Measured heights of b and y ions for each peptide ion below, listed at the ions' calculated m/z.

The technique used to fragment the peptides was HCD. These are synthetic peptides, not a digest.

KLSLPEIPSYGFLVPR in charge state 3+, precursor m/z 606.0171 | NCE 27
175.119 / 1801 <y_1>
242.186 / 200 <b_2>
272.172 / 2200 <y_2>
316.200 / 700 <y_5^2+>
334.703 / 200 <b_6^2+>
371.240 / 2700 <y_3>
426.242 / 500 <y_7^2+>
439.771 / 200 <b_8^2+>
442.302 / 1400 <b_4>
483.287 / 200 <b_9^2+>
484.324 / 3999 <y_4>
518.285 / 10000 <y_9^2+>
574.827 / 400 <y_10^2+>
631.393 / 2700 <y_5>
666.864 / 300 <b_12^2+>
668.398 / 5200 <b_6>
687.874 / 300 <y_12^2+>
688.414 / 7002 <y_6>
781.482 / 8501 <b_7>
787.932 / 400 <y_14^2+>
851.477 / 2300 <y_7>
938.509 / 2500 <y_8>
965.567 / 1500 <b_9>
1035.562 / 3799 <y_9>
1128.630 / 400 <b_10>
1185.651 / 900 <b_11>
1332.720 / 400 <b_12>

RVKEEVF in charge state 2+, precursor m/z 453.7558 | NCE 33
166.086 / 5200 <y_1>
256.177 / 1700 <b_2>
257.161 / 700 <b_4^2+>
265.155 / 1100 <y_2>
321.682 / 3601 <b_5^2+>
371.216 / 3601 <b_6^2+>
384.272 / 1899 <b_3>
513.314 / 2200 <b_4>
642.357 / 10000 <b_5>
741.425 / 2700 <b_6>

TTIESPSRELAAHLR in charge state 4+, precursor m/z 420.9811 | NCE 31
175.119 / 600 <y_1>
203.103 / 1300 <b_2>
213.135 / 700 <y_3^2+>
248.653 / 400 <y_4^2+>
284.172 / 200 <y_5^2+>
288.203 / 800 <y_2>
340.714 / 100 <y_6^2+>
383.888 / 1400 <y_10^3+>
412.898 / 800 <y_11^3+>
425.262 / 900 <y_3>
455.913 / 200 <y_12^3+>
496.299 / 1100 <y_4>
526.802 / 700 <y_9^2+>
567.336 / 1300 <y_5>
575.328 / 5000 <y_10^2+>
618.844 / 10000 <y_11^2+>
680.420 / 300 <y_6>
683.365 / 9502 <y_12^2+>
739.907 / 200 <y_13^2+>
809.463 / 200 <y_7>

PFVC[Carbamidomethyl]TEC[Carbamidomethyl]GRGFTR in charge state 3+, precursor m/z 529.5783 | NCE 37
175.119 / 2200 <y_1>
245.128 / 3401 <b_2>
276.167 / 200 <y_2>
344.197 / 200 <b_3>
347.193 / 100 <y_6^2+>
423.235 / 100 <y_3>
427.208 / 2000 <y_7^2+>
480.257 / 1100 <y_4>
491.730 / 400 <y_8^2+>
542.254 / 1899 <y_9^2+>
622.269 / 6699 <y_10^2+>
671.803 / 10000 <y_11^2+>
745.337 / 9302 <y_12^2+>

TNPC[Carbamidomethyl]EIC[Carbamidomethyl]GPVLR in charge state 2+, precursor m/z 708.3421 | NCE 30
175.119 / 300 <y_1>
216.098 / 900 <b_2>
288.203 / 100 <y_2>
484.324 / 200 <y_4>
541.346 / 1000 <y_5>
552.270 / 400 <y_9^2+>
600.797 / 10000 <y_10^2+>
602.224 / 100 <b_5>
701.376 / 2100 <y_6>
814.460 / 1300 <y_7>
943.503 / 1700 <y_8>
1103.534 / 900 <y_9>
1200.586 / 2400 <y_10>

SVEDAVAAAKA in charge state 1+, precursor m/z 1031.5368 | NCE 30
187.108 / 1899 <b_2>
218.150 / 1801 <y_2>
289.187 / 2300 <y_3>
360.224 / 3701 <y_4>
431.177 / 2500 <b_4>
431.261 / 8799 <y_5>
502.214 / 10000 <b_5>
530.330 / 2700 <y_6>
601.283 / 4399 <b_6>
601.367 / 1899 <y_7>
672.320 / 5000 <b_7>
743.357 / 4500 <b_8>
814.394 / 1400 <b_9>

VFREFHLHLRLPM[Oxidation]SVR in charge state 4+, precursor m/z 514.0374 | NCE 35
175.119 / 2646 <y_1>
274.187 / 883 <y_2>
303.157 / 883 <y_5^2+>
361.219 / 1177 <y_3>
375.550 / 5000 <y_9^3+>
403.245 / 883 <b_3>
408.711 / 7939 <b_6^2+>
413.245 / 2354 <y_10^3+>
437.750 / 588 <y_7^2+>
445.919 / 1177 <b_10^3+>
458.931 / 883 <y_11^3+>
465.253 / 1765 <b_7^2+>
494.292 / 6470 <y_8^2+>
507.954 / 1471 <y_12^3+>
532.288 / 2354 <b_4>
533.783 / 883 <b_8^2+>
562.821 / 10000 <y_9^2+>
564.977 / 294 <b_13^3+>
590.325 / 294 <b_9^2+>
605.308 / 588 <y_5>
619.364 / 3530 <y_10^2+>
652.025 / 883 <y_15^3+>
679.356 / 2354 <b_5>
816.415 / 3530 <b_6>
929.499 / 1177 <b_7>

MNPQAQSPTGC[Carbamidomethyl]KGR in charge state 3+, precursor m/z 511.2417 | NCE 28
246.091 / 1600 <b_2>
388.198 / 300 <y_7^2+>
431.714 / 500 <y_8^2+>
495.743 / 300 <y_9^2+>
531.261 / 1500 <y_10^2+>
577.287 / 200 <y_5>
595.291 / 800 <y_11^2+>
643.817 / 10000 <y_12^2+>
700.839 / 600 <y_13^2+>
775.388 / 500 <y_7>
862.420 / 400 <y_8>
990.479 / 200 <y_9>
1061.516 / 400 <y_10>